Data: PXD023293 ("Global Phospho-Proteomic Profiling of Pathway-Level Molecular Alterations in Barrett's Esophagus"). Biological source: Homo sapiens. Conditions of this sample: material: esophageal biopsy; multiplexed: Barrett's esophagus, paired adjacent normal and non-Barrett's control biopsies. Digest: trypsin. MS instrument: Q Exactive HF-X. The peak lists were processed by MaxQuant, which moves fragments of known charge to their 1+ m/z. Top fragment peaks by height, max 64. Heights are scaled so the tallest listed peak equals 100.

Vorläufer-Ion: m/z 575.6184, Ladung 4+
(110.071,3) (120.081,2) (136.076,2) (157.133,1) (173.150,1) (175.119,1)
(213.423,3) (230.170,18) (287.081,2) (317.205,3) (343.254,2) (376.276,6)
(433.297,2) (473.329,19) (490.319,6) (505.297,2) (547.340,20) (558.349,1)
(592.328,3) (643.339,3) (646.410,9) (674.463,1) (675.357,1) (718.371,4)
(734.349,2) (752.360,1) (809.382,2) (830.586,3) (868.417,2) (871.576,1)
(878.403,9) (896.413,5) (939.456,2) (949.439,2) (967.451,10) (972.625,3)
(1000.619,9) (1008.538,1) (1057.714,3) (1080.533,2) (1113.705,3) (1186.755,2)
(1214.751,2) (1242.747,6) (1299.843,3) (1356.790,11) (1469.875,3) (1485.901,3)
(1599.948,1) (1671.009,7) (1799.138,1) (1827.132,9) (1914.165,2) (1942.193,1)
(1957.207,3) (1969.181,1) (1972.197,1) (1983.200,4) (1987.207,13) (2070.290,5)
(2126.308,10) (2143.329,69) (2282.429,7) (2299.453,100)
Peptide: (tmt)-LK(tmt)NGELENIK(tmt)PK(tmt) 99%
Theoretical neutral mass: 2298.4446 Da; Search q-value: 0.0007; Protein: Platelet-activating factor acetylhydrolase IB subunit alpha2 (PAFAH1B2, P68402); Residues: 85-96; Observed mass: 2298.444 Da; Order not shown by the fragments: none
Fragment annotation:
* 2299.453 = precursor
* 473.329 = y2
* 230.170 = cleaved tag
* 1356.790 = b8
* 1000.619 = b5
* 1827.132 = b10
* 1242.747 = b7
* 376.276 = y1
* 830.586 = y3
* 1057.714 = y5
* 1469.875 = b9
* 1299.843 = y7
* 972.625 = a5
* 1113.705 = b6
* 1485.901 = y9
* 1957.207 = y11
* 343.254 = b1
* 1186.755 = y6
* 1214.751 = a7
* 1799.138 = a10
* 1599.948 = y10
* 871.576 = b4